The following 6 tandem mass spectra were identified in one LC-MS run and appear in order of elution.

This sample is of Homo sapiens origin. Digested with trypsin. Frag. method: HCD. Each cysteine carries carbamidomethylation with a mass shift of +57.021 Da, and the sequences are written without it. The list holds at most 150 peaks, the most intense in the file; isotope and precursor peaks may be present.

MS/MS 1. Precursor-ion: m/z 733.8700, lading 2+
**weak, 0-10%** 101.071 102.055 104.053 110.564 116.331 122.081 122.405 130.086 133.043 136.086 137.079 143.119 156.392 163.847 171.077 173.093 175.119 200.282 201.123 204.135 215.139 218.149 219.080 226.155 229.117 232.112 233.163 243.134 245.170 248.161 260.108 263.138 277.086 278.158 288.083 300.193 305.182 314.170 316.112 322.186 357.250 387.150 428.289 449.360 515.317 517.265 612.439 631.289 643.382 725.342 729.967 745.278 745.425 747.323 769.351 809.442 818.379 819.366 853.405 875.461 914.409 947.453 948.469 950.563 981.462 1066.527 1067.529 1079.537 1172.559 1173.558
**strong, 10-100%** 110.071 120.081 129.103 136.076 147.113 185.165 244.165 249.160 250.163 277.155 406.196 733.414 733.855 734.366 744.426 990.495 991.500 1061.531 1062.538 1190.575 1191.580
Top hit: YLEAN[+0.9840]MTQSALPK (prob. 0.90)
Order not fixed by the main ion series: Y1-L2
Annotation:
147.11 → y1+
244.17 → y2+
357.25 → y3+
428.29 → y4+
515.32 → y5+
643.38 → y6+
744.43 → y7+
875.46 → y8+
990.50 → y9+
1061.53 → y10+
1190.58 → y11+
277.16 → b2+
406.20 → b3+
129.10 → y1-H2O+
130.09 → y1-NH3+
226.16 → y2-H2O+
1172.56 → y11-H2O+
249.16 → a2+
725.34 → p-NH3++
215.14 → LE-CO internal
243.13 → LE internal
314.17 → LEA internal
316.11 → EAN[+0.9840] internal
101.07 → imm(Q)
102.06 → imm(E)
104.05 → imm(M)
136.08 → imm(Y)
137.08 → imm(Y) isotope
245.17 → y2+ isotope
250.16 → a2+ isotope
278.16 → b2+ isotope
745.43 → y7+ isotope
991.50 → y9+ isotope
1062.54 → y10+ isotope
1173.56 → y11-H2O+ isotope
1191.58 → y11+ isotope

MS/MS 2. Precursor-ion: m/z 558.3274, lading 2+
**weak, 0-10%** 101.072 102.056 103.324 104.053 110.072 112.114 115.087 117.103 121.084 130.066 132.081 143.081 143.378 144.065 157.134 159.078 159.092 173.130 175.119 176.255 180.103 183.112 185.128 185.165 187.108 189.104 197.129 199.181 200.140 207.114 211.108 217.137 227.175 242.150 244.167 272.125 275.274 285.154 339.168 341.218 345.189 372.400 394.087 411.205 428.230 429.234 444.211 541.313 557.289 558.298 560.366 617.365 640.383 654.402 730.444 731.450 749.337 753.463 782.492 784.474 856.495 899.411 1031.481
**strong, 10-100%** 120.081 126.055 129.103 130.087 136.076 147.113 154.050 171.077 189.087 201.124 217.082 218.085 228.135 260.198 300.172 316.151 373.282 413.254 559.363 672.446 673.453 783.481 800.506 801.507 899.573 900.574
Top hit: SEVQLWLLK (prob. 0.99)
Order not fixed by the main ion series: S1-E2, L5-W6
Annotation:
147.11 → y1+
260.20 → y2+
373.28 → y3+
672.45 → y5+
800.51 → y6+
899.57 → y7+
217.08 → b2+
316.15 → b3+
444.21 → b4+
129.10 → y1-H2O+
130.09 → y1-NH3+
783.48 → y6-NH3+
189.09 → a2+
199.18 → LL-CO internal
200.14 → VQ-CO internal
227.18 → LL internal
228.14 → VQ internal
242.15 → QL internal
300.17 → LW internal
341.22 → VQL internal
413.25 → LWL internal
428.23 → QLW internal
541.31 → QLWL internal
101.07 → imm(Q)
102.06 → imm(E)
159.09 → imm(W)
218.09 → b2+ isotope
429.23 → QLW internal isotope
673.45 → y5+ isotope
801.51 → y6+ isotope
900.57 → y7+ isotope

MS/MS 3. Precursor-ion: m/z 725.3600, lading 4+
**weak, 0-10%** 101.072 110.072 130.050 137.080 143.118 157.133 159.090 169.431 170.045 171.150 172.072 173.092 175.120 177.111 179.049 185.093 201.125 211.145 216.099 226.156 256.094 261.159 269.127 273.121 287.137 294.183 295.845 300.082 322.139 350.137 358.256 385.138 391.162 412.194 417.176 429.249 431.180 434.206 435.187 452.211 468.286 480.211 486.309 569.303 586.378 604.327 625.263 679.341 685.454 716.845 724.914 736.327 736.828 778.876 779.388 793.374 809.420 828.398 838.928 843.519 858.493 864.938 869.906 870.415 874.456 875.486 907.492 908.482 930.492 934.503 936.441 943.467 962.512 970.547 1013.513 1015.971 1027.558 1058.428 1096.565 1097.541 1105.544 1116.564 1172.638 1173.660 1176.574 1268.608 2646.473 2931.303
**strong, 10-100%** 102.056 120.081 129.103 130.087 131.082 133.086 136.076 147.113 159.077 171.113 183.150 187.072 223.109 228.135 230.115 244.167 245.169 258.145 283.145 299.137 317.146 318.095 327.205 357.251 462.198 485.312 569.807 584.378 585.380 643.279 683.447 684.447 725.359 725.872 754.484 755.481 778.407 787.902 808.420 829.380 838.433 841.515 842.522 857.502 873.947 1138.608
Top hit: TGASYYGEQTLHYIATN[+0.9840]GESAVVQLPK (prob. 0.90)
Order not fixed by the main ion series: T1-G2, G7-Y13, I14-A15, T16-E19
Annotation:
147.11 → y1+
244.17 → y2+
357.25 → y3+
485.31 → y4+
584.38 → y5+
683.45 → y6+
754.48 → y7+
841.52 → y8+
159.08 → b2+
230.12 → b3+
317.15 → b4+
480.21 → b5+
643.28 → b6+
736.33 → b13++
828.40 → b15++
129.10 → y1-H2O+
130.09 → y1-NH3+
226.16 → y2-H2O+
468.29 → y4-NH3+
962.51 → y18-H2O++
299.14 → b4-H2O+
462.20 → b5-H2O+
625.26 → b6-H2O+
869.91 → b16-H2O++
131.08 → a2+
725.36 → p++++
143.12 → AV-CO internal
171.11 → AV internal
173.09 → AT internal
183.15 → LP-CO internal
187.07 → GE internal
211.15 → LP internal
216.10 → GAS internal
228.14 → VQ internal
258.15 → SAV internal
322.14 → ASY internal
327.21 → VVQ internal
350.14 → YGE internal
101.07 → imm(Q)
102.06 → imm(E)
110.07 → imm(H)
136.08 → imm(Y)
137.08 → imm(Y) isotope
245.17 → y2+ isotope
358.26 → y3+ isotope
585.38 → y5+ isotope
586.38 → y5+ 2nd isotope
684.45 → y6+ isotope
685.45 → y6+ 2nd isotope
736.83 → b13++ isotope
755.48 → y7+ isotope
842.52 → y8+ isotope
843.52 → y8+ 2nd isotope
870.42 → b16-H2O++ isotope

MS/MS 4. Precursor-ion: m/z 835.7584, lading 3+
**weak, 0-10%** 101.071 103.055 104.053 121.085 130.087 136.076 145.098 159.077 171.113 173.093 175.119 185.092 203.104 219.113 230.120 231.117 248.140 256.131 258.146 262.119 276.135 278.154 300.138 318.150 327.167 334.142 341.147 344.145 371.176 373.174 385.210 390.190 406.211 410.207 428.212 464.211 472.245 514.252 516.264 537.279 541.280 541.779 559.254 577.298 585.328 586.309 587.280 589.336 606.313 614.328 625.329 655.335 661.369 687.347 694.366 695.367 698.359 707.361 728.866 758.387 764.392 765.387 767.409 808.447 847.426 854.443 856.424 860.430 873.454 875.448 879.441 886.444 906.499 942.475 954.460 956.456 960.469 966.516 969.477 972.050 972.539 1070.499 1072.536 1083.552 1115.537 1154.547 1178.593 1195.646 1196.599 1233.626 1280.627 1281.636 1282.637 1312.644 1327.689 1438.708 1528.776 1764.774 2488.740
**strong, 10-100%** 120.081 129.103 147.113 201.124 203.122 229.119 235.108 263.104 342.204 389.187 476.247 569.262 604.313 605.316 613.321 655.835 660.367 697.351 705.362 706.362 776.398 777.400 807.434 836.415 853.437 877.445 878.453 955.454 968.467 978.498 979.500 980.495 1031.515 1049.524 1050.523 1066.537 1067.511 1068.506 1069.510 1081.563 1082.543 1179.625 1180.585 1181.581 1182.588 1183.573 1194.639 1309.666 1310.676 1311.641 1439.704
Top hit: DLLN[+0.9840]GVKPQDIDFATTATPTQMK (prob. 0.99)
Order not fixed by the main ion series: D1-L2, N4-G5, K7-Q9, P19-T20
Annotation:
147.11 → y1+
278.15 → y2+
406.21 → y3+
604.31 → y5+
705.36 → y6+
776.40 → y7+
877.45 → y8+
978.50 → y9+
1049.52 → y10+
1196.60 → y11+
1311.64 → y12+
1082.54 → y20++
229.12 → b2+
342.20 → b3+
514.25 → b5+
613.32 → b6+
966.52 → b9+
1081.56 → b10+
541.28 → b10++
1194.64 → b11+
1309.67 → b12+
655.34 → b12++
728.87 → b13++
764.39 → b14++
129.10 → y1-H2O+
130.09 → y1-NH3+
389.19 → y3-NH3+
586.31 → y5-H2O+
587.28 → y5-NH3+
687.35 → y6-H2O+
758.39 → y7-H2O+
1031.52 → y10-H2O+
516.26 → y10-H2O++
1178.59 → y11-H2O+
1438.71 → b13-H2O+
1439.70 → b13-NH3+
856.42 → b16-H2O++
942.48 → b18-H2O++
201.12 → a2+
585.33 → a6+
145.10 → AT-CO internal
173.09 → AT internal
185.09 → TT-H2O internal
203.10 → TT internal
219.11 → FA internal
235.11 → DF-CO internal
263.10 → DF internal
327.17 → PTQ internal
334.14 → DFA internal
341.15 → PQD internal
344.15 → DID internal
385.21 → LN[+0.9840]GV internal
428.21 → TPTQ internal
101.07 → imm(Q)
104.05 → imm(M)
120.08 → imm(F)
121.09 → imm(F) isotope
230.12 → b2+ isotope
390.19 → y3-NH3+ isotope
541.78 → b10++ isotope
605.32 → y5+ isotope
614.33 → b6+ isotope
655.84 → b12++ isotope
706.36 → y6+ isotope
707.36 → y6+ 2nd isotope
777.40 → y7+ isotope
878.45 → y8+ isotope
979.50 → y9+ isotope
1050.52 → y10+ isotope
1195.65 → b11+ isotope
1310.68 → b12+ isotope
1312.64 → y12+ isotope

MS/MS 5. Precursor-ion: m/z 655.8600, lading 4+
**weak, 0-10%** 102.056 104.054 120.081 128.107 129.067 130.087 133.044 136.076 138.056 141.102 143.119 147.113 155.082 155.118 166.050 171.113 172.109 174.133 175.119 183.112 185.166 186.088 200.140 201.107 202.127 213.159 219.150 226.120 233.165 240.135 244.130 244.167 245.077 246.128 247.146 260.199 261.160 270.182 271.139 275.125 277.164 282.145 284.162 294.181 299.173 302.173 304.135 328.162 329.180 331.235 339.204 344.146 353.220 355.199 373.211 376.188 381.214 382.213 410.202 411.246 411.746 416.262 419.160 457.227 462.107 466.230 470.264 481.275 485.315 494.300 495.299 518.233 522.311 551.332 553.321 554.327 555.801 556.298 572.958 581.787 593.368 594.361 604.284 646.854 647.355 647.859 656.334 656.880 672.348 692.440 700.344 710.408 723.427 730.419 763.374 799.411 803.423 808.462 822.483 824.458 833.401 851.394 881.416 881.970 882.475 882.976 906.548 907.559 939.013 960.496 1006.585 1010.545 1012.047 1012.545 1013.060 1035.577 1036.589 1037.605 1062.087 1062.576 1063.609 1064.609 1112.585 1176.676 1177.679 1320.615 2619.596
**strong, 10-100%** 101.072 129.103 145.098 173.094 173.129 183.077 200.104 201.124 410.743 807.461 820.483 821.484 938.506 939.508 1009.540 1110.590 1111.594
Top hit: AQQGIVFLDEVDKIGSVPGIHQLR isolated at M+1 (prob. 0.85); or other (prob. 0.15)
Order not fixed by the main ion series: A1-Q2, G4-V6, E10-V11, D12-K13, S16-V17, G19-I20, Q22-L23
Annotation:
175.12 → y1+
416.26 → y3+
553.32 → y4+
277.16 → y4++
723.43 → y6+
820.48 → y7+
410.74 → y7++
1006.59 → y9+
1063.61 → y10+
355.20 → y10+++
1176.68 → y11+
710.41 → y13++
824.46 → y15++
881.97 → y16++
938.51 → y17++
1012.05 → y18++
807.46 → y22+++
200.10 → b2+
328.16 → b3+
183.08 → b2-NH3+
172.11 → a2+
226.12 → GSV-H2O internal
244.13 → GSV internal
270.18 → GIV internal
284.16 → SVP internal
299.17 → QGI internal
344.15 → DEV internal
376.19 → FLD internal
457.23 → LDEV internal
101.07 → imm(Q)
102.06 → imm(E)
120.08 → imm(F)
201.11 → b2+ isotope
411.25 → y7++ isotope
411.75 → y7++ 2nd isotope
554.33 → y4+ isotope
821.48 → y7+ isotope
822.48 → y7+ 2nd isotope
882.48 → y16++ isotope
882.98 → y16++ 2nd isotope
939.01 → y17++ isotope
1012.55 → y18++ isotope
1064.61 → y10+ isotope
1177.68 → y11+ isotope

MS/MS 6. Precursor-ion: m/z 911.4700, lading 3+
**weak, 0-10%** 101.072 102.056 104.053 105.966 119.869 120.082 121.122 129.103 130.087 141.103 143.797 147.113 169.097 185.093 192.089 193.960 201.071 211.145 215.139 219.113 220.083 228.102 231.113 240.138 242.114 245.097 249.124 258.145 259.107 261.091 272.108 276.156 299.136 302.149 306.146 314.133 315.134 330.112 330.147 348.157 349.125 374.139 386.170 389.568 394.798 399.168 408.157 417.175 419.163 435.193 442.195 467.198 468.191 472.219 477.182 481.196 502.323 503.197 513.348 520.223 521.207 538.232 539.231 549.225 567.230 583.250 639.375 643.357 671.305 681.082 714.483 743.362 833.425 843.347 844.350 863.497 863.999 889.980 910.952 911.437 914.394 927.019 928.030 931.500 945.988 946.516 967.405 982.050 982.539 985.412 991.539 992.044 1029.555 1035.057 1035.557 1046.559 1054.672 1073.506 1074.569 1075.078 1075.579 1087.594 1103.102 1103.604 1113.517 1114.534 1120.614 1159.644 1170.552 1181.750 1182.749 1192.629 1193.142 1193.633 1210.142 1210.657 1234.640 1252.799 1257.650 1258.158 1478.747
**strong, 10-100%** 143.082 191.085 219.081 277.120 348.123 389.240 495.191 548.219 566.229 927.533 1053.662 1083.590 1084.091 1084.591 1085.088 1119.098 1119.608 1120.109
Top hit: SMEFAPSEGAGTQDAAKPLEVLLLEK isolated at M+1 (prob. 0.90)
Order not fixed by the main ion series: S1-M2, G9-A15, P18-E20, V21-L22
Annotation:
147.11 → y1+
276.16 → y2+
389.24 → y3+
502.32 → y4+
714.48 → y6+
1053.66 → y9+
1181.75 → y10+
1252.80 → y11+
927.02 → y18++
991.54 → y19++
1035.06 → y20++
1083.59 → y21++
1119.10 → y22++
1192.63 → y23++
219.08 → b2+
348.12 → b3+
495.19 → b4+
566.23 → b5+
129.10 → y1-H2O+
130.09 → y1-NH3+
258.15 → y2-H2O+
1074.57 → y21-H2O++
201.07 → b2-H2O+
330.11 → b3-H2O+
477.18 → b4-H2O+
548.22 → b5-H2O+
191.09 → a2+
467.20 → a4+
538.23 → a5+
141.10 → AP-CO internal
143.08 → AA internal
169.10 → AP internal
185.09 → PS internal
211.15 → PL internal
219.11 → FA internal
249.12 → EF-CO internal
259.11 → EF-H2O internal
261.09 → ME internal
277.12 → EF internal
314.13 → PSE internal
330.15 → EFA-H2O internal
348.16 → EFA internal
386.17 → QDAA internal
408.16 → MEF internal
442.20 → PSEGA internal
101.07 → imm(Q)
102.06 → imm(E)
104.05 → imm(M)
120.08 → imm(F)
192.09 → a2+ isotope
220.08 → b2+ isotope
349.13 → b3+ isotope
539.23 → a5+ isotope
549.23 → b5-H2O+ isotope
567.23 → b5+ isotope
992.04 → y19++ isotope
1035.56 → y20++ isotope
1054.67 → y9+ isotope
1075.08 → y21-H2O++ isotope
1075.58 → y21-H2O++ 2nd isotope
1084.09 → y21++ isotope
1084.59 → y21++ 2nd isotope
1085.09 → y21++ 3rd isotope
1119.61 → y22++ isotope
1120.11 → y22++ 2nd isotope
1120.61 → y22++ 3rd isotope
1182.75 → y10+ isotope